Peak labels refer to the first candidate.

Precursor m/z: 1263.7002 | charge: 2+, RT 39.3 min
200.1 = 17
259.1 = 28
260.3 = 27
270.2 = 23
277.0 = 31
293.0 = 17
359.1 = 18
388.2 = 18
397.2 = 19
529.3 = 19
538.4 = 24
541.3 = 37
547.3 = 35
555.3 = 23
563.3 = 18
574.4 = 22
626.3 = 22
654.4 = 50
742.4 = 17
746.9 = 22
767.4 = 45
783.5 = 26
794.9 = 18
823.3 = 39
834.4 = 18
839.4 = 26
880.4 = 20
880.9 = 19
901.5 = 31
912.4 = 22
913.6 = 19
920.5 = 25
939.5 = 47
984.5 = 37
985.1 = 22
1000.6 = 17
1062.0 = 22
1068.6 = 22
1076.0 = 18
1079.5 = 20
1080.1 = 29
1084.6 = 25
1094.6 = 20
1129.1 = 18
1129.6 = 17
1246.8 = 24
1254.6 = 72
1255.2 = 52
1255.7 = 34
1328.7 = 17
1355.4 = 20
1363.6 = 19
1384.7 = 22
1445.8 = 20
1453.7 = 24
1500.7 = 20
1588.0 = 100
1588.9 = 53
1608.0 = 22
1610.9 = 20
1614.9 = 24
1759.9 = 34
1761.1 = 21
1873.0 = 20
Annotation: 1588.0 is y15, 1254.6 is p-H2O^2+, 1588.9 is y15 13C, 654.4 is b7, 939.5 is b10, 767.4 is b8, 541.3 is b6, 984.5 is y19-H2O^2+, 1759.9 is y17, 260.3 is y2, 1084.6 is y11, 920.5 is b19^2+, 1614.9 is b16, 270.2 is b3, 574.4 is y5, 912.4 is y9, 626.3 is a7, 1873.0 is y18, 880.9 is y17^2+, 1129.1 is y22^2+, 359.1 is y3
Best hit: VAVVGDIIGDPYKDTAGPALNTVIK
Posterior probability: 0.99
Chemical formula: C114H188N28O36
Calculated monoisotopic mass: 2525.3741 Da
Precursor error: +4.6 ppm
Matched intensity: 43%
Order not fixed by the main ion series: V1-V3, V4-D6, G9-D10, P11-D14, T15-A16, G17-A19, N21-T22, I24-K25

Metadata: The sample derives from Nitrosopumilus maritimus SCM1. Experimental condition: strain: SCM1; material: whole cells; medium: trace metal clean medium with 1 mM ammonia. Proteolysis: trypsin. Note that the instrument was Orbitrap Fusion. Fragment masses are of low resolution, good to about 0.5 m/z.